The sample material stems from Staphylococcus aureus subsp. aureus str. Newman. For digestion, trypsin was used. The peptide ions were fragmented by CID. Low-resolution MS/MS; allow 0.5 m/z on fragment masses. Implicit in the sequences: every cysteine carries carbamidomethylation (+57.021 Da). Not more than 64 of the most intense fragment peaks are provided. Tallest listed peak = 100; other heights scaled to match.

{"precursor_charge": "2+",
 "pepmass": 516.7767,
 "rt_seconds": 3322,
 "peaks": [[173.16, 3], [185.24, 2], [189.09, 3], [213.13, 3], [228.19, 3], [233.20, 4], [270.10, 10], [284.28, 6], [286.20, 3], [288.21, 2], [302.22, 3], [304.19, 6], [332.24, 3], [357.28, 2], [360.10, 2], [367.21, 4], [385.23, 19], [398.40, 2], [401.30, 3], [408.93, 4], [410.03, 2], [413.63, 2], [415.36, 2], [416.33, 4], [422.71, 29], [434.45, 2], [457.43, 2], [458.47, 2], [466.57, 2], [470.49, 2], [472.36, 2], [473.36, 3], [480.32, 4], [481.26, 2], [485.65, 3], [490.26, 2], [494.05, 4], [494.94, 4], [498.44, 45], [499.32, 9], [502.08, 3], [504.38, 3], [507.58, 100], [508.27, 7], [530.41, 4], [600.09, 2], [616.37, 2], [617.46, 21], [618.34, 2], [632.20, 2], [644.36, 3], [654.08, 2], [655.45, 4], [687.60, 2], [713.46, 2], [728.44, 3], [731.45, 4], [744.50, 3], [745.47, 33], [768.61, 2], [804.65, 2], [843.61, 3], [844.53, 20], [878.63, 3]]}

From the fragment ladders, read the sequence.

In neutral form, the 2+ precursor at m/z 516.7767 has a mass of 1031.539 Da.

y ladder as read from the C-terminus, with water plus a proton (19.018) as the base:
y2 302.22: +283.20 = possibly P + W (order not shown)
y3 415.36: +113.14 = L/I
y4 530.41: +115.05 = D
y5 617.46: +87.05 = S
y6 745.47: +128.01 = K/Q
y7 844.53: +99.06 = V
MH+ minus the last y ion: 188.02 = possibly G + M, or S + T (order not shown)

The b-ion series, read from the N-terminus, with a start of 1.007 (one proton):
b2 189.09: +188.08 = possibly G + M, or S + T (order not shown)
b4 416.33: +227.24 = possibly A + R, or K/Q + V, or L/I + N (order not shown)
b 731.45: +315.12 = possibly E + W (order not shown)
b 878.63: +147.18 = F
MH+ less water exceeds the last b ion by 135.91, corresponding to a stretch of undetermined residues

From these steps alone: {188.08}V(K/Q)SDLF{135.91}. L stands for leucine or isoleucine, which have the same mass.

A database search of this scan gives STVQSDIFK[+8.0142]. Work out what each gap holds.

- ST: calculated 188.080, observed 188.08
- K[+8.0142]: calculated 136.109, observed 135.91
Peptide mass: 1031.538 Da (calculated).

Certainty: firm
Annotated peaks: y2+ 302.22; y3+ 415.36; y4+ 530.41; y5+ 617.46; y6+ 745.47; y7+ 844.53; y7++ 422.71; y8++ 473.36; b2+ 189.09; b4+ 416.33; b7+ 731.45; b8+ 878.63; y2-H2O+ 284.28; y6-NH3+ 728.44; b3-H2O+ 270.10; b7-H2O+ 713.46; p-H2O++ 507.58